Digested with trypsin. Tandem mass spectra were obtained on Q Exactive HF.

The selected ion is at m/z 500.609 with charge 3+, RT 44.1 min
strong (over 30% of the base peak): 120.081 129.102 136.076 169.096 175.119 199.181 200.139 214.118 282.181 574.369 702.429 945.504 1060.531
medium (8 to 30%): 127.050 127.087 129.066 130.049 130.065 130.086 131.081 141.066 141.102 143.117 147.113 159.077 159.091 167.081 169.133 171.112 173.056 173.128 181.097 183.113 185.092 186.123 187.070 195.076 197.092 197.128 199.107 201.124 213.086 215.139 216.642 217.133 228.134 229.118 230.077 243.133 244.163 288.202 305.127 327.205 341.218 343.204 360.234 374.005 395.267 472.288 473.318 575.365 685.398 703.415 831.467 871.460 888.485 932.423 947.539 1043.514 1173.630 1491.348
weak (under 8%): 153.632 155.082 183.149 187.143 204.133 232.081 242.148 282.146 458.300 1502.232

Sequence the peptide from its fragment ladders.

Taking the precursor at m/z 500.609 with its charge of 3+, we get a neutral mass of 1498.805 Da.

Start at 19.018 (water plus a proton) and follow the y series from the C-terminus:
y1 147.113: +128.095 = K
y2 204.133: +57.020 = G
y3 360.234: +156.101 = R
y4 473.318: +113.084 = L/I
y5 574.369: +101.051 = T
y6 702.429: +128.060 = Q
y7 831.467: +129.038 = E
y8 888.485: +57.018 = G
y9 945.504: +57.019 = G
y10 1060.531: +115.027 = D
y11 1173.630: +113.099 = L/I
The gap from the last y ion to the whole peptide (MH+) is 326.18, which corresponds to residues not identified by this step

Reading the b ions from the N-terminus, with a proton (1.007) as the start:
b2 214.118: +213.111 = a gap that fits G + R, or N + V (order open)
b3 327.205: +113.087 = L/I

Reading, N- to C-terminus: [213.111]LLDGGEQTLRGK (unresolved stretches are given as masses). Leu and Ile weigh the same, so both are written L.

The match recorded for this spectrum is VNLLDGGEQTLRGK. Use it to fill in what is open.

213.111: VN, 213.111 by calculation
Calculated mass 1498.810 Da; observed 1498.805 Da.

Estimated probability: 0.99
Annotated peaks: 129.10 y1-18, 130.09 y1-17, 147.11 y1, 186.12 a2, 197.09 b2-17, 204.13 y2, 214.12 b2, 230.08 int DGG, 327.21 b3, 341.22 int NLL, 343.20 y3-17, 360.23 y3, 473.32 y4, 574.37 y5, 685.40 y6-17, 702.43 y6, 831.47 y7, 871.46 y8-17, 888.49 y8, 945.50 y9, 1043.51 y10-17, 1060.53 y10, 1173.63 y11